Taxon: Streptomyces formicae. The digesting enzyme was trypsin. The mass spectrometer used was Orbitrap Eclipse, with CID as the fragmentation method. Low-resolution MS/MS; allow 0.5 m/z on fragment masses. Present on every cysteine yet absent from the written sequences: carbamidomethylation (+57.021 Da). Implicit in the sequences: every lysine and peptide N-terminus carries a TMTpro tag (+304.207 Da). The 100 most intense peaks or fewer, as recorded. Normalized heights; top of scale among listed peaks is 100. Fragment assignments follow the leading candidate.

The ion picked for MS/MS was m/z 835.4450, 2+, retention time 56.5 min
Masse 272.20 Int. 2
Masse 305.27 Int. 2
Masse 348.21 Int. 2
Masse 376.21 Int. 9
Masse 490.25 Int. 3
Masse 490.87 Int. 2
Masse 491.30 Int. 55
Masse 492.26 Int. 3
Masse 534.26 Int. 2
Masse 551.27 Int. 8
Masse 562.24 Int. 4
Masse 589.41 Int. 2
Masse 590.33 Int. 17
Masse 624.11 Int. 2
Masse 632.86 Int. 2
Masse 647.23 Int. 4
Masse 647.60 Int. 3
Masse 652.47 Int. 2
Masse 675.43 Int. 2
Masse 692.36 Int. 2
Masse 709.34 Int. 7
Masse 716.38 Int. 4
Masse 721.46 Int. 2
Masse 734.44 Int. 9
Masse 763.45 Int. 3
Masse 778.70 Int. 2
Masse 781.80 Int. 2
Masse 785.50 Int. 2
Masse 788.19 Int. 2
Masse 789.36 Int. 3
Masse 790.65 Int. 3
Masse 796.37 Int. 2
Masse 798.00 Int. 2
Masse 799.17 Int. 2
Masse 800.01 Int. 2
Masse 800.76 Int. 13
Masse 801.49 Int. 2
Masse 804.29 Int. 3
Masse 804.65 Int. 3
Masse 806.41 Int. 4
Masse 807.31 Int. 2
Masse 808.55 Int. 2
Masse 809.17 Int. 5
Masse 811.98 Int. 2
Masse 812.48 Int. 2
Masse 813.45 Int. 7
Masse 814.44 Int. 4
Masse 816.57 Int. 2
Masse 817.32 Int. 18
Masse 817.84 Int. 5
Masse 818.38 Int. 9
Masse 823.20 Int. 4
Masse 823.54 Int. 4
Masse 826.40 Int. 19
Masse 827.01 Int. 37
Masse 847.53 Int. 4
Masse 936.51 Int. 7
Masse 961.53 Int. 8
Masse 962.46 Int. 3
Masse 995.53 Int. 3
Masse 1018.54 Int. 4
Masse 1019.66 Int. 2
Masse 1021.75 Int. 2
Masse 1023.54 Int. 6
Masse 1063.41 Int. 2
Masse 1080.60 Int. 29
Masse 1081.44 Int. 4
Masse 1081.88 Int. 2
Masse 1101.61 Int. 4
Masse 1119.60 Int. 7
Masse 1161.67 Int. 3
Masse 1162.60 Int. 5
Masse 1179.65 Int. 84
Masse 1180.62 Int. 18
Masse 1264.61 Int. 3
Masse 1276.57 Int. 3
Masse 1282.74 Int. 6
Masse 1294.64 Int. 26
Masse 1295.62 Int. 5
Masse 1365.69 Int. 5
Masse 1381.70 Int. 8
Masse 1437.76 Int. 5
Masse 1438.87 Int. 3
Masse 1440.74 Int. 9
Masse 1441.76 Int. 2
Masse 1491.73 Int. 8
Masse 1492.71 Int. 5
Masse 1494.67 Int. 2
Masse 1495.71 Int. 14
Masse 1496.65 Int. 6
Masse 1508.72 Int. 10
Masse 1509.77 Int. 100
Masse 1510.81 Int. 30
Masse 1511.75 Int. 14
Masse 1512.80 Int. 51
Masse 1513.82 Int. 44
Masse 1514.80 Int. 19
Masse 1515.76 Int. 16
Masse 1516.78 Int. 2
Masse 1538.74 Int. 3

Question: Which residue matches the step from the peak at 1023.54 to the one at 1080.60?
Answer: For a gap of 57.06, the match is glycine (G), with residue mass 57.02.

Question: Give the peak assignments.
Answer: 551.27 -> y_4; 652.47 -> y_5 +T; 709.34 -> y_6 +G; 823.54 -> y_7 +N; 936.51 -> y_8 +L; 1023.54 -> y_9 +S; 1080.60 -> y_10 +G; 1179.65 -> y_11 +V; 1294.64 -> y_12 +D; 376.21 -> b_1 +A; 491.30 -> b_2 +D; 590.33 -> b_3 +V; 647.23 -> b_4 +G; 734.44 -> b_5 +S; 847.53 -> b_6 +L; 961.53 -> b_7 +N; 1018.54 -> b_8 +G; 1119.60 -> b_9 +T; 1282.74 -> b_10 +Y; 1381.70 -> b_11 +V; 1495.71 -> b_12 +N; 692.36 -> y_6-NH3; 806.41 -> y_7-NH3; 1161.67 -> y_11-H2O; 1162.60 -> y_11-NH3; 1276.57 -> y_12-H2O; 716.38 -> b_5-H2O; 1101.61 -> b_9-H2O; 1264.61 -> b_10-H2O; 348.21 -> a_1; 826.40 -> prec-H2O^2; 492.26 -> b_2 iso1; 807.31 -> y_7-NH3 iso1; 962.46 -> b_7 iso1; 1019.66 -> b_8 iso1; 1081.44 -> y_10 iso1; 1180.62 -> y_11 iso1; 1295.62 -> y_12 iso1; 1496.65 -> b_12 iso1

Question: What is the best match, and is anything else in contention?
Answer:
1. ADVGSLNGTYVNR, probability 99%

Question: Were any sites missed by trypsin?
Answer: Missed sites: 0.

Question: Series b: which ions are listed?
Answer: b1, b2, b3, b4, b5, b6, b7, b8, b9, b10, b11 and b12.

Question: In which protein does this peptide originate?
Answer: FHA domain-containing protein (KY5_1113c, A0A291Q319), residues 135 to 147.